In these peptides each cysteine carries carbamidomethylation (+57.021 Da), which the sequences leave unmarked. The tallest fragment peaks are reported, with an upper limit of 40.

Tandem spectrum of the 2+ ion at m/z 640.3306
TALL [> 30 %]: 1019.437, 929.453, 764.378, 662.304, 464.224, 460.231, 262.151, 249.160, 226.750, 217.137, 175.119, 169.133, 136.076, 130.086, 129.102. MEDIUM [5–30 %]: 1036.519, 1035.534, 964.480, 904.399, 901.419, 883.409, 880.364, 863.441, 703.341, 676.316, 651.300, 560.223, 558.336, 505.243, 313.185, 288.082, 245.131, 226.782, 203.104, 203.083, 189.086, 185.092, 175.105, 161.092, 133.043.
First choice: IMATVLSNDTSK
Conf.: high
Mods: none
Formula: C53H94N14O20S
Error: -1.8 ppm
Backbone bonds with an ion: 5 of 11
From protein: Snake venom metalloproteinase (A0A1L8D646)
Measured neutral mass: 1278.647 Da
Cleavage: one end was not made by the enzyme
Order not shown by the fragments: I1-M2, S7-K12
Fragment matches: 217.137 is a2, 764.378 is y7, 129.102 is y1-H2O, 130.086 is y1-NH3, 245.131 is b2, 1035.534 is y10, 964.480 is y9, 651.300 is y6, 863.441 is y8

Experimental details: Conditions of this sample: material: venom (pooled per species); extract: in-solution tryptic digest (FASP); setting: wild-caught, Amazon rainforest. The peptides come from proteins digested with trypsin. Instrument: Orbitrap Exploris 480.